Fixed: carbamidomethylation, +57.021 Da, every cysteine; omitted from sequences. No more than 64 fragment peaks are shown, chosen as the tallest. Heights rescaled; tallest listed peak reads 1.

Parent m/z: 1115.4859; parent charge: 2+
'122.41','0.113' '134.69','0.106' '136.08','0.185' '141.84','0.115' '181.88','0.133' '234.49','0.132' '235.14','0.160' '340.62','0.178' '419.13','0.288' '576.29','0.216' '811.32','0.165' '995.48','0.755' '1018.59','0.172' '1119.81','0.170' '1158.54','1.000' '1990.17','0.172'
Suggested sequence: VYCEEDYLYSGFQQTAEK, probability 60%
Labelled peaks: 1158.54 [y10] | 995.48 [y9] | 419.13 [internal CEE] | 576.29 [y5] | 136.08 [immonium Y] | 235.14 [a2]

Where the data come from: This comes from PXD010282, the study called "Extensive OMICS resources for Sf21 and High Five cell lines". The study's record names Spodoptera frugiperda and Trichoplusia ni. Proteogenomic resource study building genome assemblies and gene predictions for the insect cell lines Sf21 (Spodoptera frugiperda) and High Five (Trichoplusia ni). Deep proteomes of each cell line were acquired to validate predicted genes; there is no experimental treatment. Experimental condition: strain: High Five; material: cells; extract: tryptic peptides, high pH reversed-phase prefractionated; method: MaxQuant Andromeda peak list, HCD FTMS. enzyme=trypsin. Fragment peaks have been charge-reduced to 1+ wherever their charge could be determined.